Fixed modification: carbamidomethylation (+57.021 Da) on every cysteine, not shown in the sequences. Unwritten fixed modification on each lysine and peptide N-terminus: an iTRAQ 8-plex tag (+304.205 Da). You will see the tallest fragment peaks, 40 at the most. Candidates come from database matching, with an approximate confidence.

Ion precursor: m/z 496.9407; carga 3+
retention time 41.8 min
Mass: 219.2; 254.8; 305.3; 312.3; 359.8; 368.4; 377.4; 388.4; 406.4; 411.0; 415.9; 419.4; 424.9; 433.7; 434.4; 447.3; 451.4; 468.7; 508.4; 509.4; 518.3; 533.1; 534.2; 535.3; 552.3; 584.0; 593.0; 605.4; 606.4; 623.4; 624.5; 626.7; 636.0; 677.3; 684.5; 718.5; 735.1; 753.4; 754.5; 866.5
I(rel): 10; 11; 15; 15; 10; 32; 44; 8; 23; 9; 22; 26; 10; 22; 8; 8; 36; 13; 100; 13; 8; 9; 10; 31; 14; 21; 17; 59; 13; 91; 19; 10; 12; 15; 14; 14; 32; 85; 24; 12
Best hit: TEW(+31.99)LDGK (90%)
Elemental formula: C52[13C]14H105N15[15N]2O21
Explained intensity: 65%
Bond coverage: 6 of 6
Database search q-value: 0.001
Observed mass: 1487.800 Da
Marked peaks: 254.8 -> y2^2; 312.3 -> y3^2; 377.4 -> b3^2; 406.4 -> b1; 424.9 -> b4-H2O^2; 433.7 -> b4^2; 451.4 -> y1; 508.4 -> y2; 509.4 -> y2 13C; 535.3 -> b2; 605.4 -> y3-H2O; 623.4 -> y3; 624.5 -> y3 13C; 718.5 -> y4-H2O; 753.4 -> b3; 754.5 -> b3 13C; 866.5 -> b4

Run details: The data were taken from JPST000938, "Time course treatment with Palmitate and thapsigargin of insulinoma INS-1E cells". The biological source of the sample is Rattus rattus. Experimental condition: material: INS-1E insulinoma cells; strain: INS-1E. Proteins were subjected to digestion with trypsin. Fragment spectra were generated by CID and measured on LTQ Orbitrap Velos. Fragment m/z values are accurate only to about 0.5.